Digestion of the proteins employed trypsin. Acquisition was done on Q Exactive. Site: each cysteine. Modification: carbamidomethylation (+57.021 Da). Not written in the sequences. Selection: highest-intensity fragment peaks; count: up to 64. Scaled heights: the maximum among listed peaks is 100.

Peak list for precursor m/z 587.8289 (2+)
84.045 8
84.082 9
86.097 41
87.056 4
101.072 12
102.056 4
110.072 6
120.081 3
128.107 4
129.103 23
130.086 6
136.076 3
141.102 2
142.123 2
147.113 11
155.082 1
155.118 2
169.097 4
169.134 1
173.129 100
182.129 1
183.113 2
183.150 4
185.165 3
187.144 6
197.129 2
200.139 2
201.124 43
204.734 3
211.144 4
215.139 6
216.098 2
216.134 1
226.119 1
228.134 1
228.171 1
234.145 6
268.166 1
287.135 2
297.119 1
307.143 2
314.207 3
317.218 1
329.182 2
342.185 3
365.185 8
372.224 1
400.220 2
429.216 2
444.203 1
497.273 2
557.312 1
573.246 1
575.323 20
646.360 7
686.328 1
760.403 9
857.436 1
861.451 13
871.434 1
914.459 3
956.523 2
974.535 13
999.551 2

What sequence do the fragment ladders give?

Neutral precursor mass: 1173.643 Da, from m/z 587.8289 at charge 2+.

y series read C-terminus first; origin at water plus a proton (19.018):
y1 147.113: +128.095 = K
y2 234.145: +87.032 = S
y3 365.185: +131.040 = M
y5 575.323: +210.138 = maybe L/I + P; order not shown
y6 646.360: +71.037 = A
y7 760.403: +114.043 = N
y8 861.451: +101.048 = T
y9 974.535: +113.084 = L/I
The last y ion falls 200.12 short of MH+, which corresponds to maybe L/I + S, or T + V; order not shown

b ladder, starting at 1.007 for a proton, read from the N-terminus:
b2 201.124: +200.117 = maybe L/I + S, or T + V; order not shown
b3 314.207: +113.083 = L/I

Result: <200.117>LTNA<210.138>MSK, incomplete where a mass is shown. L is written for L/I.

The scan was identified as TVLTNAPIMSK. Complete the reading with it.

TV accounts for the 200.117 gap (calc. 200.116).
PI accounts for the 210.138 gap (calc. 210.137).
Total: 1173.643 Da calculated, 1173.643 Da from the precursor.

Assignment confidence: almost certain, 99%
Fragment assignments:
147.113,y1
234.145,y2
365.185,y3
575.323,y5
646.360,y6
760.403,y7
861.451,y8
974.535,y9
201.124,b2
314.207,b3
129.103,y1-H2O
130.086,y1-NH3
216.134,y2-H2O
557.312,y5-H2O
956.523,y9-H2O
183.113,b2-H2O
173.129,a2
141.102,AP-CO internal
169.097,AP internal
183.150,PI-CO internal
187.144,LT-CO internal
197.129,LT-H2O internal
211.144,PI internal
215.139,LT internal
216.098,TN internal
287.135,TNA internal
329.182,LTN internal
342.185,PIM internal
400.220,LTNA internal
429.216,PIMS internal
84.082,imm. K-NH3
86.097,imm. L/I
87.056,imm. N